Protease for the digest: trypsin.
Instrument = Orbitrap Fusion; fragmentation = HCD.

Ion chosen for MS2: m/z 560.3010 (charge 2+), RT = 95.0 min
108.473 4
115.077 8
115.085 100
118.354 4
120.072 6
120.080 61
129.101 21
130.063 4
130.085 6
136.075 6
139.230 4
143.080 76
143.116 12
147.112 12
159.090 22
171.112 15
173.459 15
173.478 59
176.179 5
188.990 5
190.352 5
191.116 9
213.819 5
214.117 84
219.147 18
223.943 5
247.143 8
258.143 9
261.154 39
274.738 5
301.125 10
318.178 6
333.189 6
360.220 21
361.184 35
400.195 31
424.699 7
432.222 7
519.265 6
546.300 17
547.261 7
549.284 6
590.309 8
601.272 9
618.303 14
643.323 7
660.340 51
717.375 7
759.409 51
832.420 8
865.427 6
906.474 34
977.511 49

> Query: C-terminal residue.
Lysine (K).

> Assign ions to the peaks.
y(1) +K: 147.112
y(2) +N: 261.154
y(3) +V: 360.220
y(4) +W: 546.300
y(5) +N: 660.340
y(6) +V: 759.409
y(7) +F: 906.474
y(8) +A: 977.511
b(1) +(+43.01)-V: 143.080
b(2) +A: 214.117
b(3) +F: 361.184
y(1)-H2O: 129.101
y(1)-NH3: 130.085
a(1): 115.085
a(3): 333.189
int FV-CO: 219.147
int FV: 247.143
int NW: 301.125
int AFV: 318.178
int VNW: 400.195
int AFVN: 432.222
int FVNW: 547.261
imm(F): 120.080
imm(W): 159.090

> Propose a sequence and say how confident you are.
(+43.01)-VAFVNWVNK (0.90)

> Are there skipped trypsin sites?
Missed cleavages: none.

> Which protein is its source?
Plastin-1 (ROHU_014347, A0A498NV44), residues 125 to 133; it is shared, with other genes numbering 2.